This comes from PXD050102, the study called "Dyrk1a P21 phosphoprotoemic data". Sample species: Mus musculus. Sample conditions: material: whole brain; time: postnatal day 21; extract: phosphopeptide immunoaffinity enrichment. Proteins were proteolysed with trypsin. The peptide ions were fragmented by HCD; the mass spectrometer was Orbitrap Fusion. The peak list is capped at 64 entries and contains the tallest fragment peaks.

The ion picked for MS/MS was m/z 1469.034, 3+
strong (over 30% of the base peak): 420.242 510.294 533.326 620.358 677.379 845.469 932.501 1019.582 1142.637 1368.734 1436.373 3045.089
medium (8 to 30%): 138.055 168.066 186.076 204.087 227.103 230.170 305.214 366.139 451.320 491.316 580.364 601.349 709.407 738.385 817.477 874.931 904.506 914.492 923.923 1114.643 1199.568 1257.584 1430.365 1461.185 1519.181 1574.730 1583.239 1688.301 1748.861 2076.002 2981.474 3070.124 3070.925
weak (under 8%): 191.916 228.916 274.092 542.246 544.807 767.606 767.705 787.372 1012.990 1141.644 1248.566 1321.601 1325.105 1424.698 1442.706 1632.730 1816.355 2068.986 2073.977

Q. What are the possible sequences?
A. [TMTpro]-DISGPASPLPEPSLEDSSAQFEGSENC[Carbamidomethyl]LS[Phospho]PGREEK[TMTpro] (0.99)

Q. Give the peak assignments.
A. y1 at 451.320 | y2 at 580.364 | y3 at 709.407 | y6 at 1019.582 | y6++ at 510.294 | y10++ at 787.372 | y13++ at 923.923 | y19++ at 1248.566 | y24++ at 1519.181 | b1 at 420.242 | b2 at 533.326 | b3 at 620.358 | b4 at 677.379 | b6 at 845.469 | b7 at 932.501 | b9 at 1142.637 | b11 at 1368.734 | y7-H3PO4++ at 544.807 | y8-H3PO4++ at 601.349 | y10-H3PO4++ at 738.385 | y13-H3PO4 at 1748.861 | y13-H3PO4++ at 874.931 | y15-H3PO4++ at 1012.990 | y19-H3PO4++ at 1199.568 | y21-H3PO4++ at 1321.601 | y26-H3PO4++ at 1583.239 | y28-H3PO4++ at 1688.301 | b7-H2O at 914.492 | a6 at 817.477 | a7 at 904.506 | a9 at 1114.643 | parent-H3PO4+++ at 1436.373 | internal PE at 227.103 | internal PSLED at 542.246 | cleaved tag at 305.214

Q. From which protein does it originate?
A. Src homology 2 domain containing F (Shf, A2AQ89), residues 145 to 179.